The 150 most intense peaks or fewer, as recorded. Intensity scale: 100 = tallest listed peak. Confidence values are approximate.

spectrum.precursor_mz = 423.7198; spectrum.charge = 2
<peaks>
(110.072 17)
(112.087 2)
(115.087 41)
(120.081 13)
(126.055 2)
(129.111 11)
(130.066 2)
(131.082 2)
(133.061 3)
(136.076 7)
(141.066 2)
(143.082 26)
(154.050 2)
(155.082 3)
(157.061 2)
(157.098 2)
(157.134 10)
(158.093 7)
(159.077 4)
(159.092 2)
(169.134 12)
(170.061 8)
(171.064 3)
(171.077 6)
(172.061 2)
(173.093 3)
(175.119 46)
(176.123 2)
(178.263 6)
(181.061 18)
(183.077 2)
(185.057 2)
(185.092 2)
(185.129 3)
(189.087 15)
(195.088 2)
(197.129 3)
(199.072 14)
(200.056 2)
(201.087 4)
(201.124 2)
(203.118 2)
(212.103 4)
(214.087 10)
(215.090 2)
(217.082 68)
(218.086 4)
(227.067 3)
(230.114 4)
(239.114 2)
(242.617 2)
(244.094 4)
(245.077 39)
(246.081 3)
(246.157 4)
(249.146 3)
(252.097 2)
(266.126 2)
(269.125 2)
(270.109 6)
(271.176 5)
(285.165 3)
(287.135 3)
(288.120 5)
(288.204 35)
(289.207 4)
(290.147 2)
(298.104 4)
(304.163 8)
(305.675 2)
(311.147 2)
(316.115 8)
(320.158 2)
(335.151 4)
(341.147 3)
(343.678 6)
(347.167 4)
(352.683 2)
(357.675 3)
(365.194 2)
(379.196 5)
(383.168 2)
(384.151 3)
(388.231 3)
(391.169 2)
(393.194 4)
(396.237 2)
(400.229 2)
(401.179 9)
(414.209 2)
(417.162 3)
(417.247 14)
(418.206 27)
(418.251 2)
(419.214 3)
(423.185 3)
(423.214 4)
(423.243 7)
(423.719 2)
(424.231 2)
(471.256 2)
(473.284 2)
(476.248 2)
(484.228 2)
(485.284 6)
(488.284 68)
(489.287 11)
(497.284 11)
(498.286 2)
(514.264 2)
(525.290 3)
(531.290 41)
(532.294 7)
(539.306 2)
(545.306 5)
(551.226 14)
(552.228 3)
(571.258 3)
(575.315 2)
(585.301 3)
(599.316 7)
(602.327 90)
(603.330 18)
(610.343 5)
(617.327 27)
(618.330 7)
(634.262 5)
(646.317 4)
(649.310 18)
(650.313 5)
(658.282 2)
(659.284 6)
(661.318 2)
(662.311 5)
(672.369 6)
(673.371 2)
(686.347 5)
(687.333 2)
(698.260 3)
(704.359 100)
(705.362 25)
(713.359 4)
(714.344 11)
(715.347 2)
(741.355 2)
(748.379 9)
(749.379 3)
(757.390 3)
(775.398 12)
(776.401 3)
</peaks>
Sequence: AASEAEIR
Match confidence: very high
Calculated mass: 845.4243 Da; Precursor error: +0.9 ppm; Explained intensity: 39%; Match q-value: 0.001; Protein match: Uncharacterized protein (RHE_CH03245, Q2K577); Order not shown by the fragments: none
Annotation: 175.119 = y1, 288.204 = y2, 417.247 = y3, 488.284 = y4, 617.327 = y5, 704.359 = y6, 352.683 = y6++, 775.398 = y7, 143.082 = b2, 230.114 = b3, 158.093 = y1-NH3, 271.176 = y2-NH3, 471.256 = y4-NH3, 599.316 = y5-H2O, 686.347 = y6-H2O, 687.333 = y6-NH3, 343.678 = y6-H2O++, 757.390 = y7-H2O, 379.196 = y7-H2O++, 212.103 = b3-H2O, 341.147 = b4-H2O, 115.087 = a2, 423.719 = parent++, 270.109 = internal ASE-H2O, 288.120 = internal ASE, 417.162 = internal SEAE, 112.087 = immonium R-NH3, 176.123 = y1 isotope, 289.207 = y2 isotope, 418.251 = y3 isotope, 489.287 = y4 isotope, 618.330 = y5 isotope, 705.362 = y6 isotope, 776.401 = y7 isotope

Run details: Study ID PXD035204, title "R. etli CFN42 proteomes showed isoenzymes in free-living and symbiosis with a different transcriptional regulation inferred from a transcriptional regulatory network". The sample comes from Rhizobium etli CFN 42. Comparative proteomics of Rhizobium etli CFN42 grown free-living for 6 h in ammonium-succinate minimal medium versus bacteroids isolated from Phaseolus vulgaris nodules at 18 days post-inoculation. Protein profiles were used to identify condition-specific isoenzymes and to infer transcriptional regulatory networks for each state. Sample details: strain: CFN42; material: free-living cells; setting: free-living culture; time: 6 h growth; medium: minimal medium with ammonium chloride and succinate. Protease used: trypsin. The peptide ions were fragmented by HCD; the mass spectrometer was LTQ.